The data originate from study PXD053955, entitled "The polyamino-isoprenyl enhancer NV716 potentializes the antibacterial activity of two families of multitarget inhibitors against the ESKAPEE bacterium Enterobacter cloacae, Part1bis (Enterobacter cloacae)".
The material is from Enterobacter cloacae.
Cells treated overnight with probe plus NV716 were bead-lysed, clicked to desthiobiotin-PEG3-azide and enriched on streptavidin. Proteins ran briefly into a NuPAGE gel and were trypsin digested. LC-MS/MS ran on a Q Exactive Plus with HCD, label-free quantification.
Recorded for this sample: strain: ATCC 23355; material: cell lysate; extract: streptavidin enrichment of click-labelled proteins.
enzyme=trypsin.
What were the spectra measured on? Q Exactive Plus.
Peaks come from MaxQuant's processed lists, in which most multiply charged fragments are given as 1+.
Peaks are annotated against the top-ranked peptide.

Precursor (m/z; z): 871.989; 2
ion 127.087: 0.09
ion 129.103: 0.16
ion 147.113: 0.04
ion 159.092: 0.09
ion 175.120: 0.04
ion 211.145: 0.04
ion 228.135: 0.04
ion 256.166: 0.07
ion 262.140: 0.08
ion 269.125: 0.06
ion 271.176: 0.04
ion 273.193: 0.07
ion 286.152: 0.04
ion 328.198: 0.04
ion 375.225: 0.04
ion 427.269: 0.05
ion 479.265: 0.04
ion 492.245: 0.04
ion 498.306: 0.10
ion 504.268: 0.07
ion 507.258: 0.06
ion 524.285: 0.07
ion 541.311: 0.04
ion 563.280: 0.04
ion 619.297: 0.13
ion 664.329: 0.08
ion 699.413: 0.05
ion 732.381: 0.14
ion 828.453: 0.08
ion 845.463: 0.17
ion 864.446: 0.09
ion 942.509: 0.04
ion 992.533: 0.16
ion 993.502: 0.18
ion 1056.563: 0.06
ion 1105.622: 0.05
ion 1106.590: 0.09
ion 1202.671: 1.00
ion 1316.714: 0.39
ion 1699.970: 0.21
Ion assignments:
y(10)	1202.67
y(11)	1316.71
y(7)	845.46
y(8)	992.53
a(2)	129.10
y(6)	732.38
y(5)	619.30
y(2)	262.14
b(3)	256.17
y(4)	504.27
b(5)-NH3	524.29
b(4)	427.27
internal PLFLLD	699.41
y(9)	1105.62
internal PL	211.15
y(3)	375.23
internal GVK(carb)	328.20
internal K(carb)N	286.15
b(5)	541.31
internal VK(carb)	271.18
y(1)	147.11
Interpretation: VGVK(carb)NPLFLLDEIDK - 90%
Modified residues: carbamylation on K4; Calculated monoisotopic mass: 1741.9614 Da; Explained intensity: 66%; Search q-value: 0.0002